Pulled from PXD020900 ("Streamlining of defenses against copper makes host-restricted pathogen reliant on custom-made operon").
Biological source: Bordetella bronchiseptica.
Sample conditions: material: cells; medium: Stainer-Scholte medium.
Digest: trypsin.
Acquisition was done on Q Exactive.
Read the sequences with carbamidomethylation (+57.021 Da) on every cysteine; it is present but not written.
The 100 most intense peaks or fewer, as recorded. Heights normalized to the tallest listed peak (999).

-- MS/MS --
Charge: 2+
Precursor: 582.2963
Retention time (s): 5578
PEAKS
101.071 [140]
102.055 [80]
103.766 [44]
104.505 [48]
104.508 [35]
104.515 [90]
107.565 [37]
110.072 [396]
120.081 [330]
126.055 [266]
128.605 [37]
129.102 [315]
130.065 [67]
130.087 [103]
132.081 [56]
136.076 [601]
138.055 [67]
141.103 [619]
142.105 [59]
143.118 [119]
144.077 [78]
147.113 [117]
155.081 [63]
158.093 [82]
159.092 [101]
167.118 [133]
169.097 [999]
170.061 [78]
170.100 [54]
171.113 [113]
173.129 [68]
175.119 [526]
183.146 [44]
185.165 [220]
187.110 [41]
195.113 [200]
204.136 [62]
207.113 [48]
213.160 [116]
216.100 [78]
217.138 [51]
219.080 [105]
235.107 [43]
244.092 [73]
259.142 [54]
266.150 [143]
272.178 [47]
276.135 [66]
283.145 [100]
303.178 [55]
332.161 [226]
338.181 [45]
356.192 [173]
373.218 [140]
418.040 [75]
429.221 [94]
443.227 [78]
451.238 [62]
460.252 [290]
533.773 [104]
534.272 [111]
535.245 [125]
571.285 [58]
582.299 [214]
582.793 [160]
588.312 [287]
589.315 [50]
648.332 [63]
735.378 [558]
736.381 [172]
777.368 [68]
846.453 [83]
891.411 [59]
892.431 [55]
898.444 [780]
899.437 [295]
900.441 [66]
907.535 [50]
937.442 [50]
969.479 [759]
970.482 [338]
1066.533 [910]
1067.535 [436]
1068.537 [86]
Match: PPAYFQSPTR, probability 0.99
Calculated monoisotopic mass: 1162.5771 Da
Precursor error: +0.8 ppm
Bond coverage: 8 of 9
Neutral mass: 1162.578 Da
Cleavage: one end was not made by the enzyme
Stretches of unproven order: P8-T9
Ion assignments:
mz,ion
175.119,y1
373.218,y3
460.252,y4
588.312,y5
735.378,y6
898.444,y7
969.479,y8
1066.533,y9
533.773,y9++
195.113,b2
266.150,b3
158.093,y1-NH3
259.142,y2-NH3
356.192,y3-NH3
443.227,y4-NH3
571.285,y5-NH3
167.118,a2
582.299,parent++
141.103,int. PA-CO
169.097,int. PA
207.113,int. AY-CO
216.100,int. QS
235.107,int. AY
276.135,int. FQ
332.161,int. PAY
101.071,imm. Q
120.081,imm. F
136.076,imm. Y
142.105,int. PA-CO isotope
170.100,int. PA isotope
534.272,y9++ isotope
589.315,y5 isotope
736.381,y6 isotope
970.482,y8 isotope
1067.535,y9 isotope
1068.537,y9 2nd isotope